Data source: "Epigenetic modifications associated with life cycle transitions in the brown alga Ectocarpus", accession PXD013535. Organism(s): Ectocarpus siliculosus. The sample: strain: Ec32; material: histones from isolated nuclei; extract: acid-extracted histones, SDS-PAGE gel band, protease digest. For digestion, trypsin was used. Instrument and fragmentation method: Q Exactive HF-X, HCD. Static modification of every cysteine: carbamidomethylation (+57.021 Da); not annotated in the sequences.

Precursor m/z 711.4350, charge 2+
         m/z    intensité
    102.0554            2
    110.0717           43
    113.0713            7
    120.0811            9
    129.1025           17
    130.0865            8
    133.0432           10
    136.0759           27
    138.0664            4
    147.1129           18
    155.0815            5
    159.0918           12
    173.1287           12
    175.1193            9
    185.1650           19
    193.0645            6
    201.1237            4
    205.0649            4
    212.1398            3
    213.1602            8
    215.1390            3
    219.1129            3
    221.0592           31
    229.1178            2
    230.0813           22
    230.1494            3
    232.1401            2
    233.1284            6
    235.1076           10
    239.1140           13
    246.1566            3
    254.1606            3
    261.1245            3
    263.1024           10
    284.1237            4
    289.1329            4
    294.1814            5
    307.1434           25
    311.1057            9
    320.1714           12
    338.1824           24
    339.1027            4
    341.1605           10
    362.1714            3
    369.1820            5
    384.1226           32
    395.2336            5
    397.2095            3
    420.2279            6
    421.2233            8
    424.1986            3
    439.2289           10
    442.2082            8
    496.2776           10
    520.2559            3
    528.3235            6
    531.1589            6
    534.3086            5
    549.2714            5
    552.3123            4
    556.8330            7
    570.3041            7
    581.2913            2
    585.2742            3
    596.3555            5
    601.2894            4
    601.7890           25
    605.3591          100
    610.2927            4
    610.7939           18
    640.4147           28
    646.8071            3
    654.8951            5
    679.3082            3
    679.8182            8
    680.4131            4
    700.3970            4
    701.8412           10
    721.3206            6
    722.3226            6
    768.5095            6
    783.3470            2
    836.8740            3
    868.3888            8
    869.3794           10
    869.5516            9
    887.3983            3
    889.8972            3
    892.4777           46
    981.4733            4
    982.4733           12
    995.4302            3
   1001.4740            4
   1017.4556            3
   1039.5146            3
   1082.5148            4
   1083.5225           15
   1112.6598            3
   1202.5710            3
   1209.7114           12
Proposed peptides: {"IVPGWTKPIVVGR": "99%"}
Modified residues: none | Precursor mass error: -0.0 ppm | Backbone bonds with an ion: 9 of 12 | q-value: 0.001 | Protein match: Isocitrate dehydrogenase [NADP] (Esi_0048_0101, D7G2Q2)
Fragment assignments: {"y1": 175.12, "y2": 232.14, "y6": 640.41, "y7": 768.51, "y8": 869.55, "y9++": 528.32, "y10": 1112.66, "y10++": 556.83, "y11": 1209.71, "y11++": 605.36, "y12++": 654.90, "b2": 213.16, "y11-H2O++": 596.36, "a2": 185.17, "PGW internal": 341.16, "PGWT internal": 442.21, "PGWTK internal": 570.30, "W immonium": 159.09}
Looks chimeric with: SLHTLFGDELCK (2+), giving y1 147.11, b2 201.12, y2 307.14, b3 338.18, y3 420.23, b4 439.23, y4 549.27, b5 552.31, y6 721.32, y7 868.39, y8 981.47, y9 1082.51